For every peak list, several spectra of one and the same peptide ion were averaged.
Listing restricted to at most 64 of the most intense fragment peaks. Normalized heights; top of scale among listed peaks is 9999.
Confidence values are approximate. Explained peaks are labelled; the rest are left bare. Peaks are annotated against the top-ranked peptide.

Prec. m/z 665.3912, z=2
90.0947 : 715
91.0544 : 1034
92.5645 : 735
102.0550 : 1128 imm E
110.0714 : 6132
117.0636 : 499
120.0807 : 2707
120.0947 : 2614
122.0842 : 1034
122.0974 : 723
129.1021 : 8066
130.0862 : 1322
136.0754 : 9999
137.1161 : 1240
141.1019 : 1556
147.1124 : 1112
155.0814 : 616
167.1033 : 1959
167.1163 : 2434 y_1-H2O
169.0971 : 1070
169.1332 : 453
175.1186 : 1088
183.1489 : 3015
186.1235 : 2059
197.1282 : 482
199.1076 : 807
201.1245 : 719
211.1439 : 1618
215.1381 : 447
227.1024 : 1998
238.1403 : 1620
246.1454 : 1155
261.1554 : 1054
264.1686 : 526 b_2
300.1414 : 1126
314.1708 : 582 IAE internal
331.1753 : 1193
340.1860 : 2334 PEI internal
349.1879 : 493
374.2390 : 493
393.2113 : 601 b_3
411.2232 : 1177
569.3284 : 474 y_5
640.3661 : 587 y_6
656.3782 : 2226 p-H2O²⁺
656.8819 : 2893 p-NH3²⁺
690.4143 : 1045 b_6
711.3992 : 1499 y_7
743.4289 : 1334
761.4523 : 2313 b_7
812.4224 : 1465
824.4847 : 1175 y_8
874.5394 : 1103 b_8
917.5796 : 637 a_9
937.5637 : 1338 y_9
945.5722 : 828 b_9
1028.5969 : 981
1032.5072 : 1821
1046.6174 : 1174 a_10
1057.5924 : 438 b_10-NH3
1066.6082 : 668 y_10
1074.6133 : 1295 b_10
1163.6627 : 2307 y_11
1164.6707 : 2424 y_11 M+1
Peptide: R(+10)PEIIAAIAEAR(+10), probability 0.99
Explained intensity: 31% | Source protein: Transcription elongation factor GreA (greA, P0A6W5) | Residues whose order the peaks leave open: A11-R12

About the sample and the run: Sample organism: Escherichia coli. Frag. method: HCD.